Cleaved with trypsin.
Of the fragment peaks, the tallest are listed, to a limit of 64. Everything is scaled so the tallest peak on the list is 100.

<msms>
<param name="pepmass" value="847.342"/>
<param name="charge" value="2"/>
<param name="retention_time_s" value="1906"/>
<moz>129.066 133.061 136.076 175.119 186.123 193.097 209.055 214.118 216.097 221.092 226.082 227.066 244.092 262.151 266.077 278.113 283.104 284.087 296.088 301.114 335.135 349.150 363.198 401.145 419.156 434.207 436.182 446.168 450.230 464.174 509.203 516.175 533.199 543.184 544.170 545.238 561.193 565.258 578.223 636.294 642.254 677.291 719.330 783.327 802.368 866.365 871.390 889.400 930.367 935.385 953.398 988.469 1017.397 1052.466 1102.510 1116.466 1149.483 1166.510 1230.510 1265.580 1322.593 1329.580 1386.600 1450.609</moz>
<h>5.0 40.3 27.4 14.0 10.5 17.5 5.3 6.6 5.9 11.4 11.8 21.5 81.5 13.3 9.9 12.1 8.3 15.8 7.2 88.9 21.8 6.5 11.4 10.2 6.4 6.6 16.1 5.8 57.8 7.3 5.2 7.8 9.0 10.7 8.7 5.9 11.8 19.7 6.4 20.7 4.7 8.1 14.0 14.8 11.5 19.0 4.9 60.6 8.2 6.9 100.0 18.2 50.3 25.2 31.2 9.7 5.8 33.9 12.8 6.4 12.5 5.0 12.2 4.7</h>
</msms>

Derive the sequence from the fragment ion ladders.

A neutral mass of 1692.669 Da follows from the precursor at m/z 847.342 with charge 2+.

y ladder from the C-terminus, baseline water + proton = 19.018:
y1 175.119: +156.101 = R
y2 262.151: +87.032 = S
y3 363.198: +101.047 = T
y4 450.230: +87.032 = S
y5 565.258: +115.028 = D
y6 636.294: +71.036 = A
y7 783.327: +147.033 = M(+15.99)
y8 930.367: +147.040 = M(+15.99)
y9 1017.397: +87.030 = S
y10 1116.466: +99.069 = V
y11 1230.510: +114.044 = N
Remainder from the last y ion to MH+: 463.17 = an open gap

b series from the N-terminal end, starting value H+ (1.007):
b2 244.092: +243.085 = maybe D + Q, or E + N, or G + W; order not shown
b3 301.114: +57.022 = G
b4 464.174: +163.060 = Y
b5 578.223: +114.049 = N
b6 677.291: +99.068 = V

What the steps support is {243.085}GYNVSM(+15.99)M(+15.99)ADSTSR; they leave the rest open.

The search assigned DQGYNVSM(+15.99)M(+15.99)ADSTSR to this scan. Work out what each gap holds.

243.085 Da is DQ, whose residues add up to 243.086.
Its calculated mass is 1692.672 Da, and the precursor gives 1692.669.

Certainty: 0.99
Peaks accounted for:
imm(Y)	136.076
y1	175.119
internal NV-CO	186.123
internal GY-CO	193.097
internal NV	214.118
a2	216.097
internal GY	221.092
b2-H2O	226.082
b2-NH3	227.066
b2	244.092
y2	262.151
internal YN	278.113
b3-H2O	283.104
b3-NH3	284.087
b3	301.114
internal GYN	335.135
internal QGY	349.150
y3	363.198
internal GYNV	434.207
a4	436.182
b4-H2O	446.168
y4	450.230
b4	464.174
y9^2	509.203
b5-NH3	561.193
y5	565.258
b5	578.223
y6	636.294
b6	677.291
y7-CH4SO	719.330
y7	783.327
y8-CH4SO	866.365
y8	930.367
y9-CH4SO	953.398
y9	1017.397
y10-CH4SO	1052.466
y10	1116.466
y11-CH4SO	1166.510
y11	1230.510
y12-CH4SO	1329.580
y13-CH4SO	1386.600